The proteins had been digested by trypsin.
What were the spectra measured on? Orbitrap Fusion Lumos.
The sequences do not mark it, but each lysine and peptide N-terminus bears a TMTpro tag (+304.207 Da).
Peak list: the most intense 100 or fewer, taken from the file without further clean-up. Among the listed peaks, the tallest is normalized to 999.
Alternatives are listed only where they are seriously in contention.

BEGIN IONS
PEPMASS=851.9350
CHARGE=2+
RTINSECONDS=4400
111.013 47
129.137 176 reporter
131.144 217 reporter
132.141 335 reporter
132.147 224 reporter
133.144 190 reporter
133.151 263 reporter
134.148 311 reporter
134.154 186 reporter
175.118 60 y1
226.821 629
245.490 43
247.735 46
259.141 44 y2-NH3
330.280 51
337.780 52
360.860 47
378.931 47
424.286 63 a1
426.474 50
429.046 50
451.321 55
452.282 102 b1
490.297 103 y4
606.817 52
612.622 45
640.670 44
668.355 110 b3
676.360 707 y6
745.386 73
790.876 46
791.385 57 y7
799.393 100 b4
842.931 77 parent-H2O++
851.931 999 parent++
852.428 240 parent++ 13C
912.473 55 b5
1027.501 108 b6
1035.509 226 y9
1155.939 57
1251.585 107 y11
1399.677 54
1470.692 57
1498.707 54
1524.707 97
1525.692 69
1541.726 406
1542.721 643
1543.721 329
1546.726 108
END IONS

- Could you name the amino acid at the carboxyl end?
  R, arginine.

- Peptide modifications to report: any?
  Yes. To report: deamidation on Q8.

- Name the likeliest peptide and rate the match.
  FTDMIDGQ[Deamidated]TITR
ID confidence: 0.98

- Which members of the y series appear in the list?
  y1, y4, y6, y7, y9 and y11.

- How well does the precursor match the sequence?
  Error in ppm: -0.8 (calculated m/z 851.9357).

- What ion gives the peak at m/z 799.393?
  At m/z 799.393: b4, corresponding to the first 4 residues (FTDM), charge 1+.

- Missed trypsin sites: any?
  Zero.